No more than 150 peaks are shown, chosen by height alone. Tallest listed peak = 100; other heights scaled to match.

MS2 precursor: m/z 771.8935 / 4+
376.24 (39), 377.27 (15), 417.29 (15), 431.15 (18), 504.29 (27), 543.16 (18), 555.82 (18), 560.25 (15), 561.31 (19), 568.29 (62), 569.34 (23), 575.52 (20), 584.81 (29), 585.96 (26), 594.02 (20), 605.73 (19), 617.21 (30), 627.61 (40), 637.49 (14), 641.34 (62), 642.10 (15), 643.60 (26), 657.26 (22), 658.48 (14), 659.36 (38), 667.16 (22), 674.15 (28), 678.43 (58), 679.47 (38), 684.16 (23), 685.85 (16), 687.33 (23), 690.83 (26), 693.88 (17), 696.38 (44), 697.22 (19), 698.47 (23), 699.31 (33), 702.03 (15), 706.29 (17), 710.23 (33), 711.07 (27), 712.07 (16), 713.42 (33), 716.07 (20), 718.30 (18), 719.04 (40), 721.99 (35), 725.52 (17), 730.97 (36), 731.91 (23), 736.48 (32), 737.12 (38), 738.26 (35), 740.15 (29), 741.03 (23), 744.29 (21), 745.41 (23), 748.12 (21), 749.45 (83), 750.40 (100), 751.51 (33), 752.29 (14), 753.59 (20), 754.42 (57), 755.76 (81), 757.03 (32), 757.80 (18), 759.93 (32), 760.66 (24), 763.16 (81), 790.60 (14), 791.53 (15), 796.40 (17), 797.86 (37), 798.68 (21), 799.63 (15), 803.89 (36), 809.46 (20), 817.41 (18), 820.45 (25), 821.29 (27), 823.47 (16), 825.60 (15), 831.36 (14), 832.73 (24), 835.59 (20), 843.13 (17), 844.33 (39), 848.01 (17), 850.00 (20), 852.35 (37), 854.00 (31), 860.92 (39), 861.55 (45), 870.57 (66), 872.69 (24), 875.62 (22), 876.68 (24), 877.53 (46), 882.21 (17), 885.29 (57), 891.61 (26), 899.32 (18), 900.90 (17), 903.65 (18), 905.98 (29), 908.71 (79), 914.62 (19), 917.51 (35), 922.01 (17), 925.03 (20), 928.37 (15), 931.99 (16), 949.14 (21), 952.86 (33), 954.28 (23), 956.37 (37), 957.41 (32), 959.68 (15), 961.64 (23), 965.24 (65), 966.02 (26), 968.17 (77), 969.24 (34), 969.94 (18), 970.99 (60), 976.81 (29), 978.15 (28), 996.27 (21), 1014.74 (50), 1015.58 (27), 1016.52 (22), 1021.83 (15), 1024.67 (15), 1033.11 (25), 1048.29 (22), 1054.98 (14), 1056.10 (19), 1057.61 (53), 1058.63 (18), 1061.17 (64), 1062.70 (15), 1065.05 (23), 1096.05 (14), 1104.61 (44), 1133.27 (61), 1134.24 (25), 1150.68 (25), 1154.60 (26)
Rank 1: (+229.16)-TFAEAAGSGETLSVDQLVTFLQHQQR with a sodium ion in place of a proton (+21.982 Da) (unlocalised) - highly likely
Source protein: 1-phosphatidylinositol 4,5-bisphosphate phosphodiesterase delta-1 (PLCD1, P51178)
Location: 217-242
Taxon: Homo sapiens
Observed mass: 3083.545 Da
Peak identities: 568.29 (y4); 569.34 (y4 M+1); 678.43 (b4); 696.38 (y5); 697.22 (y5 M+1); 749.45 (b5); 809.46 (y6); 820.45 (b6); 860.92 (y14 2+); 877.53 (b7); 908.71 (b16 2+); 917.51 (y15 2+); 965.24 (b17 2+); 968.17 (y16 2+); 1014.74 (b18 2+); 1057.61 (y8); 1058.63 (y8 M+1); 1061.17 (y18 2+); 1065.05 (b19 2+); 1104.61 (y19 2+); 1133.27 (y20 2+); 1150.68 (b10)

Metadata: The origin of the sample is Homo sapiens. Enzymatic digestion was performed using trypsin. Spectra from Orbitrap Fusion Lumos, fragmentation method CID. Fragment m/z values are accurate only to about 0.5.